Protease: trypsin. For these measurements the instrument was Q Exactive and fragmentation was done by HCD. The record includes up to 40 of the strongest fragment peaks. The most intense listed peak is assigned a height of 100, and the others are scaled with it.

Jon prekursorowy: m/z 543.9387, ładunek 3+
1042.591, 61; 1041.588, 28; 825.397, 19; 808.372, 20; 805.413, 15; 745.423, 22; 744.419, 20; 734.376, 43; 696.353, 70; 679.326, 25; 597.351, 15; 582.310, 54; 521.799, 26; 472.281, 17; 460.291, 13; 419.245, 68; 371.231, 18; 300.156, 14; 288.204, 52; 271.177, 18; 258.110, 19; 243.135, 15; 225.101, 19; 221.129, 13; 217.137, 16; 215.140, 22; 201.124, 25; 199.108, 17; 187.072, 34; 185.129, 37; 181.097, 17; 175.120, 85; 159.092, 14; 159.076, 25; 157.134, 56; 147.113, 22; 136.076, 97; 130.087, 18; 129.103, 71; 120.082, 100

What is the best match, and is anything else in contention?
KIETFDAENYMIR
Confidence: 99%
Lower-ranked matches: none in contention

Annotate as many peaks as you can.
y1 +R = 175.120 | y2 +I = 288.204 | y3 +M = 419.245 | y4 +Y = 582.310 | y5 +N = 696.353 | y6 +E = 825.397 | b3 +KIE = 371.231 | b4 +T = 472.281 | b6 +FD = 734.376 | b7 +A = 805.413 | y2-NH3 = 271.177 | y5-NH3 = 679.326 | y6-NH3 = 808.372 | int(DA-CO) = 159.076 | int(DA) = 187.072 | int(IE-CO) = 215.140 | int(IE) = 243.135 | imm(F) = 120.082 | imm(Y) = 136.076
Another precursor seems to contribute: IAGELTPTVFHITAR [z=3] - b2 = 185.129 | y4 = 460.291 | y5 = 597.351 | y6 = 744.419 | y9 = 1041.588